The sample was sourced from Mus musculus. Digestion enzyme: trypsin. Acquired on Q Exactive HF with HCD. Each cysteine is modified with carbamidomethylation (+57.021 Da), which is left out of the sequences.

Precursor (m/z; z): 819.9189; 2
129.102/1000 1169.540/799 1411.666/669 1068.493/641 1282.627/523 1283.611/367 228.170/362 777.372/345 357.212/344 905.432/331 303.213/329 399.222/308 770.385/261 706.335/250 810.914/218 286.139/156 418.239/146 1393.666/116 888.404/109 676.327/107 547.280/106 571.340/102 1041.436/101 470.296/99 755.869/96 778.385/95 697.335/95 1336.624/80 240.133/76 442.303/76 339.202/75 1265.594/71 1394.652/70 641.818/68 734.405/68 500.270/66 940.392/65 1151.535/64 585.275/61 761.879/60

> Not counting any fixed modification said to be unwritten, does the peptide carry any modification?
Negative.

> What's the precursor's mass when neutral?
Applying (m/z − 1.00728) × 2 yields 1637.823 Da.

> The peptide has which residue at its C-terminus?
Lysine (K).

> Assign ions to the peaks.
y2 +RK 303.213 | y3 +D 418.239 | y4 +E 547.280 | y5 +E 676.327 | y6 +T 777.372 | y7 +Q 905.432 | y8 +Y 1068.493 | y9 +T 1169.540 | y9²⁺ 585.275 | y10 +L 1282.627 | y10²⁺ 641.818 | y11 +E 1411.666 | y11²⁺ 706.335 | y12²⁺ +K 770.385 | b2 +VK 228.170 | b3 +E 357.212 | b4 +L 470.296 | b5 +T 571.340 | b6 +Y 734.405 | b11 1336.624 | y1-H2O 129.102 | y7-NH3 888.404 | y9-H2O 1151.535 | y10-NH3 1265.594 | y11-H2O 1393.666 | y11-NH3 1394.652 | y11-H2O²⁺ 697.335 | b3-H2O 339.202 | a4 442.303 | parent-H2O²⁺ 810.914

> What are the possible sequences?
{"VKELTYQTEEDRK": "near certain, 99%"}